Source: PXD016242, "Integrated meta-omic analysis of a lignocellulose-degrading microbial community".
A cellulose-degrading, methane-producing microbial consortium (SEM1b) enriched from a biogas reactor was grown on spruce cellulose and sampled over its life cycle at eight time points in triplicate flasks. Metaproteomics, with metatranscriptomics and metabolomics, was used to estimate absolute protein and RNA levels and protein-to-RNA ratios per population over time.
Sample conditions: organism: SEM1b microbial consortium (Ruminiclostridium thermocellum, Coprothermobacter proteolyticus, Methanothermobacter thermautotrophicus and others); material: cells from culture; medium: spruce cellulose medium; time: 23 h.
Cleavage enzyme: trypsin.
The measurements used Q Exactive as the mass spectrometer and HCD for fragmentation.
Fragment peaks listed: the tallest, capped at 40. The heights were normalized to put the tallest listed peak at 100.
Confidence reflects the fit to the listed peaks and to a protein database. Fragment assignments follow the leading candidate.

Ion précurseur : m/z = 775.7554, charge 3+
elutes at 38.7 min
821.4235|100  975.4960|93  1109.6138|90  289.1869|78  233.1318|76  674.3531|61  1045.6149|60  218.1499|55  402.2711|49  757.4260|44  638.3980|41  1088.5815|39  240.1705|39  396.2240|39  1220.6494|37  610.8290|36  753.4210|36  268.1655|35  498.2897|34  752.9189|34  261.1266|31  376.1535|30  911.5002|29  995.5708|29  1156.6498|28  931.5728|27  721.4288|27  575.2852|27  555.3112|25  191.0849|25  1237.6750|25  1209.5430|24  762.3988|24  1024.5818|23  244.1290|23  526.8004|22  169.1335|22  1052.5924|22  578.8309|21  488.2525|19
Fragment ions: 218.1499 = y2 +AK, 289.1869 = y3 +A, 402.2711 = y4 +I, 638.3980 = y6 +HV, 995.5708 = y9 +PLM(ox), 498.2897 = y9++, 1052.5924 = y10 +G, 526.8004 = y10++, 1109.6138 = y11 +G, 555.3112 = y11++, 1237.6750 = y12 +Q, 752.9189 = y15++ +PGI, 911.5002 = y18++ +AVF, 261.1266 = b2 +M(ox)I, 376.1535 = b3 +D, 575.2852 = b5 +KA, 674.3531 = b6 +V, 821.4235 = b7 +F, 975.4960 = b9 +PG, 488.2525 = b9++, 1088.5815 = b10 +I, 931.5728 = y9-CH4SO, 1045.6149 = y11-CH4SO, 1220.6494 = y12-NH3, 610.8290 = y12-NH3++, 757.4260 = b7-CH4SO, 1024.5818 = b10-CH4SO, 762.3988 = b15-NH3++, 233.1318 = a2, 244.1290 = int. DK, 268.1655 = int. PGI, 396.2240 = int. PGIQ, 753.4210 = y15++ iso1
Potential peptides:
#1 M(ox)IDKAVFPGIQGGPLM(ox)HVIAAK: 0.99
Modifications: oxidation on M1 and oxidation on M16
Elemental formula: C105H173N27O28S2
Theoretical neutral mass: 2324.2385 Da
Explained intensity: 88%
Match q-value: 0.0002
Protein: Serine hydroxymethyltransferase (glyA, A3DEB1)
Position in protein: 248-269
Species: Acetivibrio thermocellus
Stretches of unproven order: M1-I2, P8-G9, P14-M16, H17-V18, A21-K22